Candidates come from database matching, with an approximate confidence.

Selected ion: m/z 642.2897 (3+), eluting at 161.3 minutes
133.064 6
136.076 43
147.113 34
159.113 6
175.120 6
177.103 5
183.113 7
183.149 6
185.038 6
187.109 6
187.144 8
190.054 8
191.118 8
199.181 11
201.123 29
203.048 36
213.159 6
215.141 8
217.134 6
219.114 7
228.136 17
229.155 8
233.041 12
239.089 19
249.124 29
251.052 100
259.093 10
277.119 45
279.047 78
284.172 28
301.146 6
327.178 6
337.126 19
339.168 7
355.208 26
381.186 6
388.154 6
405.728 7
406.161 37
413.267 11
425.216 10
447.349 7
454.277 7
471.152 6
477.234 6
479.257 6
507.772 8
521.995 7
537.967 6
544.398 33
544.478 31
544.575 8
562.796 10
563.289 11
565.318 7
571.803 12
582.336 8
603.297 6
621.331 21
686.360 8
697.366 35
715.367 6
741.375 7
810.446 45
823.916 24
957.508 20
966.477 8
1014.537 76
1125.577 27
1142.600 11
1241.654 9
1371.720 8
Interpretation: C[+45.9877]EFEEVQGFLDQVAHK
How sure: 99%
Other candidates: n/a
Modifications: methylthio (MMTS) blocking on C1
Elemental formula: C84H125N21O27S2
Monoisotopic mass: 1923.8495 Da
Error: -1.2 ppm
Explained intensity: 61%
Backbone bonds with an ion: 12 of 15
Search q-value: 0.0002
Measured neutral mass: 1923.847 Da
What each peak is: {"147.11": "y1", "228.14": "int. VQ", "249.12": "int. EF-CO", "251.05": "a2", "259.09": "int. EE", "277.12": "int. EF", "279.05": "b2", "284.17": "y2", "355.21": "y3", "405.73": "y7++", "406.16": "int. EFE", "454.28": "y4", "479.26": "y8++", "507.77": "y9++", "562.80": "y10-H2O++", "563.29": "y10-NH3++", "571.80": "y10++", "582.34": "y5", "621.33": "y11++", "697.37": "y6", "741.38": "y13-H2O++", "810.45": "y7", "823.92": "y14++", "957.51": "y8", "1014.54": "y9", "1125.58": "y10-NH3", "1142.60": "y10", "1241.65": "y11"}

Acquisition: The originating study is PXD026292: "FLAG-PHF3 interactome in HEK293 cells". Species: Homo sapiens. The digestion used trypsin. The measurements used Q Exactive as the mass spectrometer and HCD for fragmentation.